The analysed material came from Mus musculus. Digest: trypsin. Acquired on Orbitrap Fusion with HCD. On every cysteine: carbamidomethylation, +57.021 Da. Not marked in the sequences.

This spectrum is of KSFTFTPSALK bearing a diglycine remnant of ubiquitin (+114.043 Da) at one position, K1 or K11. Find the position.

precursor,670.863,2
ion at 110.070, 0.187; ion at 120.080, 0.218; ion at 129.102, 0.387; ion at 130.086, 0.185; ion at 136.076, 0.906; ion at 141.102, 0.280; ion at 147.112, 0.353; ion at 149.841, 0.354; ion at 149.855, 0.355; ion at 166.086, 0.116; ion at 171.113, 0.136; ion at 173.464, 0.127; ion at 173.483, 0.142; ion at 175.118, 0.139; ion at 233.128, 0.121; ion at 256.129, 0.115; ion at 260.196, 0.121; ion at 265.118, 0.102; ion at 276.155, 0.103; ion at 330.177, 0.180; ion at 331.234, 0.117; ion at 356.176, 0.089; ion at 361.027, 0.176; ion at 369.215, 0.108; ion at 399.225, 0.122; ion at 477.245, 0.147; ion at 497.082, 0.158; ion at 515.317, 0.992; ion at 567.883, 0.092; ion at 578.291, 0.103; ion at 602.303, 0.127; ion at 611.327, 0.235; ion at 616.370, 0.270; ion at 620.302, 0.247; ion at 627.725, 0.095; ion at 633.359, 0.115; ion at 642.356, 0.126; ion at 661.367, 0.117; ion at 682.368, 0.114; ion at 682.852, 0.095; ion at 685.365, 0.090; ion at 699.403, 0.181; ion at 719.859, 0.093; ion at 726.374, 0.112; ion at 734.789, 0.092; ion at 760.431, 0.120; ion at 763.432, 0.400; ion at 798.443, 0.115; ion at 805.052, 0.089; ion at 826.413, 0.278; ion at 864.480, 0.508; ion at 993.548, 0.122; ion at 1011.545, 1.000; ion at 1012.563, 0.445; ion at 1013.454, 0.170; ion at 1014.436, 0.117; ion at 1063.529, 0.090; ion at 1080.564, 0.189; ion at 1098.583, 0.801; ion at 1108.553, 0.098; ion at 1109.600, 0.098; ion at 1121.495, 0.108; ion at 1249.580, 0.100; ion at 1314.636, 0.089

K1 carries the modification: K[+114.0429]SFTFTPSALK. Localization to K1 is in line with y5 at 515.317, y9 at 1011.545 and y10 at 1098.583; localization to K11 is not.

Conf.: 99%
Peak assignments: 120.080 = F immonium, 129.102 = y1-H2O, 130.086 = y1-NH3, 147.112 = y1, 256.129 = PSA internal, 260.196 = y2, 330.177 = b2, 331.234 = y3, 369.215 = PSAL internal, 477.245 = b3, 515.317 = y5, 578.291 = b4, 616.370 = y6, 763.432 = y7, 826.413 = b6, 864.480 = y8, 1011.545 = y9, 1080.564 = y10-H2O, 1098.583 = y10